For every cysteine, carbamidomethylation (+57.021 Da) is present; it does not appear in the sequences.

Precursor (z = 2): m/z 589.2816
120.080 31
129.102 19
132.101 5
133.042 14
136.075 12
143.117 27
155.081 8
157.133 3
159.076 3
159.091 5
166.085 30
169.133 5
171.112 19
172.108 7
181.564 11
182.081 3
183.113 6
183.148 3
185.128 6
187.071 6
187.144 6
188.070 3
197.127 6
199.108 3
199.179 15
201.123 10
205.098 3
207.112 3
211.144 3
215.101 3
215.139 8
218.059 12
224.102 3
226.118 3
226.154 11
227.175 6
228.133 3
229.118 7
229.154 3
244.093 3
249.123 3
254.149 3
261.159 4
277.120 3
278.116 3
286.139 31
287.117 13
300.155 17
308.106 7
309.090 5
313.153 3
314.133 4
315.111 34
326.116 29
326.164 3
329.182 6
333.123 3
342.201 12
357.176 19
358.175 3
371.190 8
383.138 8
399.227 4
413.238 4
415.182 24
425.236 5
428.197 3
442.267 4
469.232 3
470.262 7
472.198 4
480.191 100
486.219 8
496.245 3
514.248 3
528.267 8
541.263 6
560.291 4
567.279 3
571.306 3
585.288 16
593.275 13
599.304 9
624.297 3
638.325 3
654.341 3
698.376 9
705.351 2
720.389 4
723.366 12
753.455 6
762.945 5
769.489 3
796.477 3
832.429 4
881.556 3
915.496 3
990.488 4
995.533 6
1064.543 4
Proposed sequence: AVDALDLPGCF (confidence 99%)
Mods: only the fixed ones | Calculated mass: 1176.5485 Da | Mass error: +0.1 ppm | Explained intensity: 54% | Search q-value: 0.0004 | Organism: Homo sapiens | Termini: one end was not made by the enzyme
Peak annotations: [(120.080, "imm. F"), (133.042, "imm. C(cam)"), (143.117, "a2"), (166.085, "y1"), (171.112, "b2"), (286.139, "b3"), (300.155, "int(DAL)"), (308.106, "y2-H2O"), (315.111, "int(PGC)"), (326.116, "y2"), (329.182, "a4"), (342.201, "int(LDL)"), (357.176, "b4"), (383.138, "y3"), (413.238, "int(ALDL)"), (415.182, "int(DALD)"), (428.197, "int(LPGC)"), (442.267, "a5"), (470.262, "b5"), (480.191, "y4"), (567.279, "b6-H2O"), (585.288, "b6"), (593.275, "y5"), (698.376, "b7")]

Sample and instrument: The sample analysed here came from Homo sapiens. The study determines cryo-EM structures of assembled TDP-43 filaments from prefrontal cortex of individuals with type A FTLD-TDP. Mass spectrometry of the sarkosyl-insoluble, pronase-treated filament fraction was used to identify post-translational modifications of assembled TDP-43. The two runs are STAGE-tip fractions of chymotryptic digests; there is no control group. Cleaved with chymotrypsin. Acquired on Orbitrap Eclipse with HCD.